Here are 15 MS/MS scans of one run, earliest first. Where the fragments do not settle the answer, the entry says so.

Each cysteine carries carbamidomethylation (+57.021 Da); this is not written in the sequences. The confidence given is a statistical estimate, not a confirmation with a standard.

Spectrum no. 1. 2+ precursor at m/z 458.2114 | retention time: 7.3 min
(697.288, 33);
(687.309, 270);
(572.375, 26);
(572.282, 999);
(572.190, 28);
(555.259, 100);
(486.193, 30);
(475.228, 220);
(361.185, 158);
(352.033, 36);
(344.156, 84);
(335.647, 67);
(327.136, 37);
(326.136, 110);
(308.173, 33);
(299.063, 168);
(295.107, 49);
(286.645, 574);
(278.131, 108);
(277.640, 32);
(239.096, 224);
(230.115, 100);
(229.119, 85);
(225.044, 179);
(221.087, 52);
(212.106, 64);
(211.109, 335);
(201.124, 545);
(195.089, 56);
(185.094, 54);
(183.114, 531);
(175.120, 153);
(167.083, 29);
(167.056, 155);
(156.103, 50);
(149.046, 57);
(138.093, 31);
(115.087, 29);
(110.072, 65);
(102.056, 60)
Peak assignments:
* 175.120 = y1
* 361.185 = y3
* 475.228 = y4
* 572.282 = y5
* 286.645 = y5^2+
* 687.309 = y6
* 344.156 = y6^2+
* 229.119 = b2
* 555.259 = y5-17
* 277.640 = y5-18^2+
* 278.131 = y5-17^2+
* 335.647 = y6-17^2+
* 211.109 = b2-18
* 326.136 = b3-18
* 102.056 = a1
* 201.124 = a2
* 212.106 = internal-PN
Match: EVDPNGER
Reliability: 99%
Alternative assignments: nothing close
PTMs: none
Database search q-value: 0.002
Neutral mass: 914.408 Da
Order taken from the database: E1-V2, G6-E7

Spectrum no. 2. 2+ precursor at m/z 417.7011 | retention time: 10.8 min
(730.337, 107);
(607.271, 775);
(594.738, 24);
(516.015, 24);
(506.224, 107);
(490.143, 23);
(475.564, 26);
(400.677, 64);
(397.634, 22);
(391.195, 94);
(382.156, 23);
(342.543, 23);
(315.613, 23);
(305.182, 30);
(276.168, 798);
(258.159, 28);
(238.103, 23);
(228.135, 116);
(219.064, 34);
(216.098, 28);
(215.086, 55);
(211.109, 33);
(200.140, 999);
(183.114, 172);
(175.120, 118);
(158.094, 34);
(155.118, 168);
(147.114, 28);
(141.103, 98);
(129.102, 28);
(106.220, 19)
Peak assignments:
* 175.120 = y1
* 276.168 = y2
* 391.195 = y3
* 506.224 = y4
* 607.271 = y5
* 228.135 = b2
* 158.094 = y1-17
* 258.159 = y2-18
* 211.109 = b2-17
* 200.140 = a2
Match: NITDDTR
Reliability: 99%
Alternative assignments: nothing close
PTMs: none
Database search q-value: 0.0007
From protein: Phosphoglycerate kinase (AXG93_1543s1030, A0A176VXE6)
Neutral mass: 833.388 Da
Order taken from the database: N1-I2

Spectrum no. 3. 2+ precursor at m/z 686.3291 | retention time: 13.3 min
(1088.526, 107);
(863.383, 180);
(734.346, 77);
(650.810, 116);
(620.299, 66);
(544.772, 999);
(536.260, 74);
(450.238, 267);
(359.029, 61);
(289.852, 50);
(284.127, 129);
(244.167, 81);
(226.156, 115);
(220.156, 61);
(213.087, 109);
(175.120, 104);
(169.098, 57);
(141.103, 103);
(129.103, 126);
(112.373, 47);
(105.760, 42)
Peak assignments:
* 175.120 = y1
* 620.299 = y6
* 734.346 = y7
* 863.383 = y8
* 1088.526 = y10
* 544.772 = y10^2+
* 650.810 = y12^2+
* 169.098 = b2
* 284.127 = b3
* 536.260 = y10-17^2+
* 141.103 = a2
* 213.087 = internal-PD
* 226.156 = internal-PK
Match: APDPKENGSSVDR
Reliability: 99%
Alternative assignments: nothing close
PTMs: none
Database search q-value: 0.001
Neutral mass: 1370.644 Da
Order taken from the database: P4-K5, G8-D12

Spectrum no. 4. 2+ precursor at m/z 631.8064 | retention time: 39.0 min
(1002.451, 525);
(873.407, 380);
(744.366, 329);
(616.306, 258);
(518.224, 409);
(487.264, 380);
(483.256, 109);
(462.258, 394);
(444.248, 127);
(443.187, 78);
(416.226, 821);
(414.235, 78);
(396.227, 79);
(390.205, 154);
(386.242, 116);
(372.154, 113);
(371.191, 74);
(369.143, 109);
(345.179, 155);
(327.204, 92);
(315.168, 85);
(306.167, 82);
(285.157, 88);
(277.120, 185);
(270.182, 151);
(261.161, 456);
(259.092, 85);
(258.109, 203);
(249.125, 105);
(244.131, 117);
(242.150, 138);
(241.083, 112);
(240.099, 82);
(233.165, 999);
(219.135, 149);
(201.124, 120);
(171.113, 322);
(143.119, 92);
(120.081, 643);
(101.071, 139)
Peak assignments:
* 416.226 = y4
* 487.264 = y5
* 616.306 = y6
* 744.366 = y7
* 873.407 = y8
* 1002.451 = y9
* 261.161 = b2
* 390.205 = b3
* 233.165 = a2
* 240.099 = internal-EQ-18
* 241.083 = internal-EE-18
* 249.125 = internal-FE-28
* 258.109 = internal-EQ
* 259.092 = internal-EE
* 277.120 = internal-FE
* 101.071 = immonium Q
* 120.081 = immonium F
Match: LFEEQEAPGSR
Reliability: 99%
Alternative assignments: nothing close
PTMs: none
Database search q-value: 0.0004
Neutral mass: 1261.598 Da
Order taken from the database: L1-F2, P8-R11

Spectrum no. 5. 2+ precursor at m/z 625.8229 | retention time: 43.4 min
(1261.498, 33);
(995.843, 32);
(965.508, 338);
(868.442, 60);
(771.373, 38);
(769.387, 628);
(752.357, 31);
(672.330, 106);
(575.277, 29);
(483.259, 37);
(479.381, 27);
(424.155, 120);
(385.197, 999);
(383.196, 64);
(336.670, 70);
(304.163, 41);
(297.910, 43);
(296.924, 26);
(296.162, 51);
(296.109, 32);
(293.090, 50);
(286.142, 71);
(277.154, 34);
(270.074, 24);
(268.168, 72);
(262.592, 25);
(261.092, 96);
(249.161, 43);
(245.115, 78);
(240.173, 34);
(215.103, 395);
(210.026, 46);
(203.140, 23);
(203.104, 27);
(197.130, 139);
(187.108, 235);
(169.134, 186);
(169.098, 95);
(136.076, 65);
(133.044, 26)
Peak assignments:
* 304.163 = y2
* 575.277 = y5
* 672.330 = y6
* 336.670 = y6^2+
* 769.387 = y7
* 385.197 = y7^2+
* 868.442 = y8
* 965.508 = y9
* 483.259 = y9^2+
* 215.103 = b2
* 286.142 = b3
* 383.196 = b4
* 752.357 = y7-17
* 187.108 = a2
* 169.098 = internal-AP
* 169.134 = internal-PV-28
* 197.130 = internal-PV
* 268.168 = internal-VAP
Match: DVAPVPPAAEER
Reliability: 99%
Alternative assignments: nothing close
PTMs: none
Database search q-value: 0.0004
Neutral mass: 1249.631 Da
Order taken from the database: D1-V2, A8-E10, E11-R12

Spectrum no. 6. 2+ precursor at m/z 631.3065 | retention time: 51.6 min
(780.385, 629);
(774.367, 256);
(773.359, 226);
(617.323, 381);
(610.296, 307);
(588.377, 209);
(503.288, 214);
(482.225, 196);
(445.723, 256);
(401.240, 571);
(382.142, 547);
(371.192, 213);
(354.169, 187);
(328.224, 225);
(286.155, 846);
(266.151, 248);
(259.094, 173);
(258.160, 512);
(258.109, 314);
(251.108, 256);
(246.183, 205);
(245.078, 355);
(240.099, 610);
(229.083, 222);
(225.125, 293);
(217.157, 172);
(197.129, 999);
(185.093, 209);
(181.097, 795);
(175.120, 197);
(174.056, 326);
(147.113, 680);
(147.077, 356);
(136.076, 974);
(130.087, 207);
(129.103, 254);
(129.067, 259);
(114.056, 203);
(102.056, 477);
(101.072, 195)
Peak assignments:
* 147.113 = y1
* 246.183 = y2
* 503.288 = y4
* 617.323 = y5
* 780.385 = y6
* 225.125 = b2
* 354.169 = b3
* 482.225 = b4
* 129.103 = y1-18
* 130.087 = y1-17
* 445.723 = y7-18^2+
* 197.129 = a2
* 371.192 = internal-IEQ
* 101.072 = immonium Q
* 102.056 = immonium E
* 136.076 = immonium Y
Match: [Gln->pyro-Glu]-QIEQYNQEVK
Reliability: 99%
Alternative assignments: nothing close
PTMs: cyclisation to pyroglutamate on the N-terminus
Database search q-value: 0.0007
From protein: ATP synthase subunit alpha, chloroplastic (atpA, P06283)
Neutral mass: 1260.598 Da
Order taken from the database: Q1-I2, Q7-E8

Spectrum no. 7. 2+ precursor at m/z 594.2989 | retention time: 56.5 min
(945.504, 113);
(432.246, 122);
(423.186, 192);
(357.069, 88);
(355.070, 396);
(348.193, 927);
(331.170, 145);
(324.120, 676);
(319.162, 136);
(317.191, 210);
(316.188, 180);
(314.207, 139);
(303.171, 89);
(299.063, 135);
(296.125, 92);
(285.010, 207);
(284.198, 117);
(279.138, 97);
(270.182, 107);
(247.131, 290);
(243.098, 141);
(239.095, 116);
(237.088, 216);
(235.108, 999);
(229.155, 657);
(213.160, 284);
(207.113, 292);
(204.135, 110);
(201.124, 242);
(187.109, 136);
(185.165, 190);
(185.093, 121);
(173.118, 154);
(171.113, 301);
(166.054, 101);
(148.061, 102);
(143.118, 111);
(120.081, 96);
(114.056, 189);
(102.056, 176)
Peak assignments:
* 204.135 = y2
* 319.162 = y3
* 432.246 = y4
* 945.504 = y10
* 114.056 = b1
* 243.098 = b2
* 187.109 = y2-17
* 102.056 = immonium E
Match: [Acetyl]-AESGGAQIIDGK
Reliability: 90%
Alternative assignments: nothing close
PTMs: acetylation on the N-terminus
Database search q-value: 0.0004
From protein: Uncharacterized protein (AXG93_673s1540, A0A176WIM3)
Neutral mass: 1186.583 Da
Order taken from the database: S3-I8, G11-K12

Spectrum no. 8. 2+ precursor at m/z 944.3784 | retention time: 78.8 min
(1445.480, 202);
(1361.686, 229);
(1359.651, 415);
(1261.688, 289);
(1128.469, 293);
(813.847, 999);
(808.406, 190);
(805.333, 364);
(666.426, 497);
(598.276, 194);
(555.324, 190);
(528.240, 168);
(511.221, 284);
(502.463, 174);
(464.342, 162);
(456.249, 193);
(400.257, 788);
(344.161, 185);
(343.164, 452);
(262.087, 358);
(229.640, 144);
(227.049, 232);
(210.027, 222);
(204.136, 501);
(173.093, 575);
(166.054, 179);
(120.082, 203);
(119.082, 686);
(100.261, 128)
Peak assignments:
* 204.136 = y2
* 400.257 = y4
* 808.406 = y7
* 1128.469 = y9
* 813.847 = y14^2+
* 262.087 = b2
* 805.333 = y14-17^2+
* 120.082 = immonium F
Match: TCPEGNTCCCTFPVGK
Reliability: 90%
Alternative assignments: nothing close
PTMs: only the fixed ones
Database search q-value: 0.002
From protein: Granulins domain-containing protein (AXG93_223s1220, A0A176W807)
Neutral mass: 1886.742 Da
Order taken from the database: T1-C2, P3-T7, C10-F12, P13-V14, G15-K16

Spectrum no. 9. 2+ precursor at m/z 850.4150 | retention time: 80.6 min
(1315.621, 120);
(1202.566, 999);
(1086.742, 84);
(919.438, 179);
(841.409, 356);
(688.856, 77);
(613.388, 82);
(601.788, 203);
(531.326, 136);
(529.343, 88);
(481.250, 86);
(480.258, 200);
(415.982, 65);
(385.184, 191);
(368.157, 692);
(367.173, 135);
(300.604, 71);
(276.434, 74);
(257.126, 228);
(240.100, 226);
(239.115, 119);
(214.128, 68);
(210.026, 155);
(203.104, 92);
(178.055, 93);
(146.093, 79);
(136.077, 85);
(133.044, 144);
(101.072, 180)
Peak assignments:
* 531.326 = y5
* 1202.566 = y12
* 601.788 = y12^2+
* 257.126 = b2
* 385.184 = b3
* 239.115 = b2-18
* 240.100 = b2-17
* 367.173 = b3-18
* 368.157 = b3-17
* 480.258 = b4-18
* 101.072 = a1
* 841.409 = p-18^2+
Match: QQQLPGESADDLGVSR
Reliability: 90%
Alternative assignments: nothing close
PTMs: none
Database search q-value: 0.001
Neutral mass: 1698.815 Da
Order taken from the database: P5-D11, L12-R16

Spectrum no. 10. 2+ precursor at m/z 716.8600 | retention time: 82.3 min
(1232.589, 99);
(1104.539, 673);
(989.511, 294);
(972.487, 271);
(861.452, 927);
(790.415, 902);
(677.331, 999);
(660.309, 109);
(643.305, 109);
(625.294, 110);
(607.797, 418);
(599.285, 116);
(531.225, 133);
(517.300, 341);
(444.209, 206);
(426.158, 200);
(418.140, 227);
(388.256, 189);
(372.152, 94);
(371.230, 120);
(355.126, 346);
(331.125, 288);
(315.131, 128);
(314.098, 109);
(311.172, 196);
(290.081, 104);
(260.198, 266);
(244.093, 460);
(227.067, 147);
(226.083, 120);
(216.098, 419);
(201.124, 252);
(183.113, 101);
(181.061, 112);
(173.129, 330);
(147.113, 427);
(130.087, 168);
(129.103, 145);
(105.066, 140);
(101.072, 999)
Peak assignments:
* 147.113 = y1
* 260.198 = y2
* 388.256 = y3
* 517.300 = y4
* 677.331 = y5
* 790.415 = y6
* 861.452 = y7
* 989.511 = y8
* 1104.539 = y9
* 1232.589 = y10
* 201.124 = b2
* 444.209 = b4
* 643.305 = b6
* 129.103 = y1-18
* 130.087 = y1-17
* 371.230 = y3-17
* 972.487 = y8-17
* 607.797 = y10-18^2+
* 183.113 = b2-18
* 311.172 = b3-18
* 625.294 = b6-18
* 173.129 = a2
* 216.098 = internal-SQ
* 244.093 = internal-QD
* 290.081 = internal-CE
* 315.131 = internal-DQA
* 331.125 = internal-SQD
* 372.152 = internal-QDQ
* 418.140 = internal-CEQ
* 531.225 = internal-LCEQ
* 101.072 = immonium Q
Match: LSQDQALCEQLK
Reliability: 99%
Alternative assignments: nothing close
PTMs: only the fixed ones
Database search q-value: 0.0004
From protein: UspA domain-containing protein (AXG93_3817s1360, A0A176W1T9)
Neutral mass: 1431.705 Da
Order taken from the database: L1-S2

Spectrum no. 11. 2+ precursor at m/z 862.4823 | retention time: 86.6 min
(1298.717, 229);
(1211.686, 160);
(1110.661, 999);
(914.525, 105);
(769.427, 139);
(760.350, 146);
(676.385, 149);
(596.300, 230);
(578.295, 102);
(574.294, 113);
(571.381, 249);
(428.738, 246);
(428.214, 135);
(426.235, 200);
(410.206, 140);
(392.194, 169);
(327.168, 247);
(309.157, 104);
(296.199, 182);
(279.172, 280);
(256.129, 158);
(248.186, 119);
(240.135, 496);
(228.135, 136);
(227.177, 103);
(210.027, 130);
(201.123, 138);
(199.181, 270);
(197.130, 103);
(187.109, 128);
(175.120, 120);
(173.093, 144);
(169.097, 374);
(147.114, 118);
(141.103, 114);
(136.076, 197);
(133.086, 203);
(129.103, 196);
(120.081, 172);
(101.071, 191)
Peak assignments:
* 147.114 = y1
* 571.381 = y5
* 914.525 = y9
* 1110.661 = y11
* 1211.686 = y12
* 1298.717 = y13
* 769.427 = y16^2+
* 187.109 = b2
* 426.235 = b5
* 129.103 = y1-18
* 676.385 = y14-18^2+
* 169.097 = b2-18
* 596.300 = b7-18
* 240.135 = internal-PAA
* 256.129 = internal-SPA
* 327.168 = internal-SPAA
* 428.214 = internal-PAAST
Match: VSPAASTPVAASNPITIK
Reliability: 90%
Alternative assignments: nothing close
PTMs: none
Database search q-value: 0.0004
From protein: Uncharacterized protein (AXG93_3102s1490, A0A176WA79)
Neutral mass: 1722.950 Da
Order taken from the database: V1-S2, P3-A5, P8-V9, A10-N13, P14-I17

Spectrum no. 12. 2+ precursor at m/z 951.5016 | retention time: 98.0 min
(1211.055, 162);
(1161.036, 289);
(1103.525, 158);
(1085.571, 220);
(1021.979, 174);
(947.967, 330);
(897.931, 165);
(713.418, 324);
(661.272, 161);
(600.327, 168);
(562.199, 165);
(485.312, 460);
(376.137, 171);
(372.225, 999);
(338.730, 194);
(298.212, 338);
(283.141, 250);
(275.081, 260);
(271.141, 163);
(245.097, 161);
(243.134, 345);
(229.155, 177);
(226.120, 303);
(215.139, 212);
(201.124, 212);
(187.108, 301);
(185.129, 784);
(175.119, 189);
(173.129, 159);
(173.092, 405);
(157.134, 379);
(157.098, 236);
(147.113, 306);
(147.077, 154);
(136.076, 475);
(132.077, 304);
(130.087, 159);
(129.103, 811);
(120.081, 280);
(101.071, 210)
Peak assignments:
* 147.113 = y1
* 372.225 = y3
* 485.312 = y4
* 600.327 = y5
* 713.418 = y6
* 1085.571 = y10
* 185.129 = b2
* 298.212 = b3
* 129.103 = y1-18
* 130.087 = y1-17
* 157.134 = a2
* 101.071 = immonium Q
* 120.081 = immonium F
Match: AIIEGADFSDAVLDLPQK
Reliability: 90%
Alternative assignments: nothing close
PTMs: none
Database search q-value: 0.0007
From protein: Thylakoid lumenal protein TL20.3, chloroplastic (MARPO_0083s0077, A0A2R6WJW6)
Neutral mass: 1900.989 Da
Order taken from the database: A1-I2, E4-F8, S9-V12, P16-Q17

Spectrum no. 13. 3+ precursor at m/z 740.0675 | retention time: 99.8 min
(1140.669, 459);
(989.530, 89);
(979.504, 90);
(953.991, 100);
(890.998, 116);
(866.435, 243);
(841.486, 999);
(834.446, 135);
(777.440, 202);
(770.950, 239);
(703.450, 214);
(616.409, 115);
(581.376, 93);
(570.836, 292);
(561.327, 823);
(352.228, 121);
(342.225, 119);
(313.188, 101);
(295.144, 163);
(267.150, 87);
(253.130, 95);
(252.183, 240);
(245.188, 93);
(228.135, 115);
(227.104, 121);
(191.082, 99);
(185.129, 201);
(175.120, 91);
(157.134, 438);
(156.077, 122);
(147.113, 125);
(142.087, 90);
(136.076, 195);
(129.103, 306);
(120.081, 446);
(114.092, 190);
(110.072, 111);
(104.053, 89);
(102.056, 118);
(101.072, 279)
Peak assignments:
* 147.113 = y1
* 1140.669 = y11
* 570.836 = y11^2+
* 185.129 = b2
* 313.188 = b3
* 129.103 = y1-18
* 157.134 = a2
* 228.135 = internal-GLG
* 101.072 = immonium Q
* 102.056 = immonium E
* 136.076 = immonium Y
Match: ALQSCEYLLPEAEGLGIVKK
Reliability: 60%
Alternative assignments: nothing close
Neutral mass: 2217.181 Da

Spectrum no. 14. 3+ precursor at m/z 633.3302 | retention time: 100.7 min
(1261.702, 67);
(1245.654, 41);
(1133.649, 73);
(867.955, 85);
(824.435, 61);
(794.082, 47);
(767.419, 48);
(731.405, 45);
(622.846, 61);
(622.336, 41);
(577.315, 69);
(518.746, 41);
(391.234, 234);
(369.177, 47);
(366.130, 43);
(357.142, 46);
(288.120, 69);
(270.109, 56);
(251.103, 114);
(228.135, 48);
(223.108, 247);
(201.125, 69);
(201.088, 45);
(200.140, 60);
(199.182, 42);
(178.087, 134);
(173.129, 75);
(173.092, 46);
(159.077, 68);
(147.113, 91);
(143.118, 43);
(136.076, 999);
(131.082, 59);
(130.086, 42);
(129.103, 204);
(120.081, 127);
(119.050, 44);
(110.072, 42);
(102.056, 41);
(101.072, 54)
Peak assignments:
* 147.113 = y1
* 391.234 = y3
* 577.315 = y4
* 1133.649 = y9
* 1261.702 = y10
* 731.405 = y12^2+
* 824.435 = y14^2+
* 867.955 = y15^2+
* 251.103 = b2
* 366.130 = b3
* 129.103 = y1-18
* 130.086 = y1-17
* 622.336 = y10-18^2+
* 622.846 = y10-17^2+
* 223.108 = a2
* 173.092 = internal-AT
* 173.129 = internal-TV-28
* 200.140 = internal-VQ-28
* 201.125 = internal-TV
* 228.135 = internal-VQ
* 270.109 = internal-DAT-18
* 288.120 = internal-DAT
* 101.072 = immonium Q
* 120.081 = immonium F
* 136.076 = immonium Y
Match: YSDATVQSDIKLWPFK
Reliability: 99%
Alternative assignments: nothing close
PTMs: none
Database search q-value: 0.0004
From protein: Uncharacterized protein (AXG93_3384s1240, A0A176WEL9)
Neutral mass: 1896.969 Da
Order taken from the database: T5-V6, S8-L12, P14-F15

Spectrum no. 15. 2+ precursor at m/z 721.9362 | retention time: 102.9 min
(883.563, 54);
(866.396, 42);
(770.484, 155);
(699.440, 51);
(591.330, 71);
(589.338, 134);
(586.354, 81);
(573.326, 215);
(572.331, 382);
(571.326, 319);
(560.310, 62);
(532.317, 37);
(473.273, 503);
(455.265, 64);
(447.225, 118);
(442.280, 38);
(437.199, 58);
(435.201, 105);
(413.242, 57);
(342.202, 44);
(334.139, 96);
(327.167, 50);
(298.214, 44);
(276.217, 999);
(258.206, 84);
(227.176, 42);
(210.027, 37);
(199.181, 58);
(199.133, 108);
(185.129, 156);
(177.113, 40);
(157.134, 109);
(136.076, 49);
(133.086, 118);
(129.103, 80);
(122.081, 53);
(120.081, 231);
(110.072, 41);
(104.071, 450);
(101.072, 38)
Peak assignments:
* 473.273 = y4
* 586.354 = y5
* 699.440 = y6
* 770.484 = y7
* 883.563 = y8
* 442.280 = y8^2+
* 185.129 = b2
* 447.225 = b4
* 560.310 = b5
* 129.103 = y1-18
* 455.265 = y4-18
* 157.134 = a2
* 532.317 = a5
* 298.214 = internal-LIA
* 327.167 = internal-PTQ
* 334.139 = internal-AFD
* 342.202 = internal-DLI
* 413.242 = internal-DLIA
* 101.072 = immonium Q
* 120.081 = immonium F
Match: LAFDLIALIPTQK
Reliability: 99%
Alternative assignments: nothing close
PTMs: none
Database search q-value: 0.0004
Neutral mass: 1441.858 Da
Order taken from the database: L1-A2, F3-D4, P10-K13

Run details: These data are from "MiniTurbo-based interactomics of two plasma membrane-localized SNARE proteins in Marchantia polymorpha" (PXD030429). The sample under study is from Marchantia polymorpha. Proteolytic enzyme: trypsin. Data were collected with HCD fragmentation on Q Exactive.